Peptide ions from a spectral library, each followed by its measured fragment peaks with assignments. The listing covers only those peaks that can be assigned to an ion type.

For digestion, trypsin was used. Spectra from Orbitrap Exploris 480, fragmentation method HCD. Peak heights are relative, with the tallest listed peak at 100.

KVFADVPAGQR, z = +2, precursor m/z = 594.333
101.1079	8	a1+
120.0818	3	F immonium
129.0661	2	int AG
158.0946	2	y1-NH3+
175.1203	7	y1+
200.1783	4	a2+
210.1617	5	b2-H2O+
211.1452	4	b2-NH3+
228.1719	10	b2+
334.1435	5	int FAD
347.2435	2	a3+
357.2293	2	b3-H2O+
360.2027	2	y3+
375.2441	4	b3+
418.2838	4	a4+
431.2385	2	y4+
433.2141	4	int VFAD
446.2822	2	b4+
511.2613	7	y5-NH3+
528.2915	44	y5+
543.2964	2	b5-H2O+
561.3057	5	b5+
585.3241	3	parent-H2O++
585.8195	6	parent-NH3++
627.3597	40	y6+
632.3790	4	a6+
660.3695	7	b6+
742.3885	23	y7+
813.4243	29	y8+
960.4944	100	y9+
1059.5647	29	y10+
Confidence in the match: confident, 99%

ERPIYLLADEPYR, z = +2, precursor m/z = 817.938
136.0762	7	Y immonium
175.1205	17	y1+
269.1253	42	b2-NH3+
286.1524	28	b2+
418.2103	15	y3-NH3+
435.2385	48	y3+
564.2805	100	y4+
675.3609	11	y11++
753.4150	54	y12++
808.9303	64	parent-H2O++
863.4341	15	y7+
976.5118	10	y8+
1071.5857	84	b9+
1139.5848	14	y9+
1200.6368	36	b10+
1349.7214	64	y11+
Confidence in the match: confident, 99%

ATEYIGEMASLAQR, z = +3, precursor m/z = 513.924
102.0559	21	E immonium
104.0536	37	M immonium
136.0770	10	Y immonium
145.0982	11	a2+
155.0830	11	b2-H2O+
173.0938	18	b2+
173.1299	9	int SL-CO
175.1207	20	y1+
187.0734	8	int GE
200.1045	6	int AQ
201.1254	7	int SL
244.1543	6	y4++
265.1208	11	int EY-CO
284.1270	11	b3-H2O+
286.1533	8	y2-NH3+
293.1132	8	int EY
302.1365	12	b3+
303.1798	14	y2+
357.1957	6	y3-NH3+
374.2170	74	y3+
465.2040	12	b4+
487.3018	35	y4+
574.3364	100	y5+
635.3157	8	b6+
645.3718	70	y6+
746.3343	11	b7-H2O+
764.3475	15	b7+
776.4144	21	y7+
944.4615	6	y9-H2O+
962.4823	24	y9+
Confidence in the match: confident, 99%